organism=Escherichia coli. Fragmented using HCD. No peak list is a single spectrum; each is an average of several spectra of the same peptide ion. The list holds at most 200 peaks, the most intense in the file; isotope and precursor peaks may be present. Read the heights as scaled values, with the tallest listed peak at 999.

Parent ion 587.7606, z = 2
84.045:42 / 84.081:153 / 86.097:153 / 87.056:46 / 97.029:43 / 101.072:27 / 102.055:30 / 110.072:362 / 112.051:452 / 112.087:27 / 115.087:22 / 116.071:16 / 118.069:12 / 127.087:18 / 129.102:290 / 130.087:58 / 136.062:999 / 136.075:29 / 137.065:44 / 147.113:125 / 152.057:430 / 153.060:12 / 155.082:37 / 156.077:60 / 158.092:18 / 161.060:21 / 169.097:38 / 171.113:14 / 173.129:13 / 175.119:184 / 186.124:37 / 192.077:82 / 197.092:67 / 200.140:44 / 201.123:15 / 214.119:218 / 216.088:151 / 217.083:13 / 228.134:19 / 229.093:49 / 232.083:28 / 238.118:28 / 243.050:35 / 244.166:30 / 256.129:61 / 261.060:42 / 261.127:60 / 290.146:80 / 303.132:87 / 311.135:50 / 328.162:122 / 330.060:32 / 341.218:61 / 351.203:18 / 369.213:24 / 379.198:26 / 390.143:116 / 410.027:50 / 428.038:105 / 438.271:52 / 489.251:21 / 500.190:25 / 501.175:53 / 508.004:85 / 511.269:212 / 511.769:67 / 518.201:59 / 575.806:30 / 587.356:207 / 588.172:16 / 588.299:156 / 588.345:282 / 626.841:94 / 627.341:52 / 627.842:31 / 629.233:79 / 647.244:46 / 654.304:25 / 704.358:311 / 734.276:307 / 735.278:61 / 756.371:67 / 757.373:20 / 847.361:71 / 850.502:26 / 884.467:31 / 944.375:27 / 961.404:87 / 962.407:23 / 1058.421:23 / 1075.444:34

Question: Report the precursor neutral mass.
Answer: That works out to 1173.507 Da: (m/z − 1.00728) × 2.

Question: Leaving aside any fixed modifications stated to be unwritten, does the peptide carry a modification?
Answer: Yes. The peptide carries the following: phosphorylation on Y8.

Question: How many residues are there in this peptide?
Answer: 9 residues long.

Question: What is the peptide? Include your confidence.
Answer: VNNLSEQY(ph)K, 0.99

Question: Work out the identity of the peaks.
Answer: 84.045 immonium E-H2O | 84.081 immonium K-NH3 | 86.097 immonium L/I | 87.056 immonium N | 101.072 immonium Q | 102.055 immonium E | 129.102 y1-H2O | 130.087 y1-NH3 | 136.075 immonium Y | 147.113 y1 | 186.124 a2 | 197.092 b2-NH3 | 214.119 b2 | 311.135 b3-NH3 | 328.162 b3 | 390.143 y2 | 500.190 y3-H2O | 501.175 y3-NH3 | 518.201 y3 | 588.172 SEQY(ph) internal | 629.233 y4-H2O | 647.244 y4 | 734.276 y5 | 735.278 y5 isotope | 847.361 y6 | 944.375 y7-NH3 | 961.404 y7 | 962.407 y7 isotope | 1058.421 y8-NH3 | 1075.444 y8

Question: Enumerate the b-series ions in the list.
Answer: b2 and b3.

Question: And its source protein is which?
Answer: Probable protease SohB (sohB, P0AG14), residues 44 to 52.

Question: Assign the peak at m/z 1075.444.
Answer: What appears at m/z 1075.444 is y8, namely the last 8 residues (NNLSEQYK), charge 1+.

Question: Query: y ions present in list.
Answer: y1, y2, y3, y4, y5, y6, y7 and y8.